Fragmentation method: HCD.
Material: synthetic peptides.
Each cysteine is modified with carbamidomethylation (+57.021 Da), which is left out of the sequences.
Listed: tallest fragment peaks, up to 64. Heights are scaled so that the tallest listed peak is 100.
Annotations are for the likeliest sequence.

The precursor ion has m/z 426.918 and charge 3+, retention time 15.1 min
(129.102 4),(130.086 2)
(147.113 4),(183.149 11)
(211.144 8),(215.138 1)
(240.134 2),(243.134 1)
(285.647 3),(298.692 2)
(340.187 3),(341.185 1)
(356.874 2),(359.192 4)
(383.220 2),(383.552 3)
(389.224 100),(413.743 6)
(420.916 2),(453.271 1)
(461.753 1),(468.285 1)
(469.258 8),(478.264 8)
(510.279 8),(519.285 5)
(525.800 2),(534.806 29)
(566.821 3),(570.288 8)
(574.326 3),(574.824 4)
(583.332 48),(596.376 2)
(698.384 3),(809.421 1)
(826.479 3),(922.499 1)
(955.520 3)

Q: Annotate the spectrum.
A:
ion	m/z
y1 +K	147.11
y3 +PD	359.19
y5 +PN	570.29
y5^2	285.65
y6 +K	698.38
y7 +K	826.48
y7^2	413.74
y8 +E	955.52
y8^2	478.26
y9^2 +L	534.81
y9^3	356.87
y10^2 +P	583.33
y10^3	389.22
b2 +LP	211.14
b4 +LE	453.27
b10^2	566.82
y1-18	129.10
y1-17	130.09
y3-18	341.19
y8-18^2	469.26
y9-18^2	525.80
y10-18^2	574.33
y10-17^2	574.82
a2	183.15
precursor-18^3	420.92
internal LE-28	215.14
internal LE	243.13
internal PLE	340.19
internal PLEK	468.29
internal PLEKK	596.38

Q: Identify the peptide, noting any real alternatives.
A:
- LPLEKKPNPDK - 0.99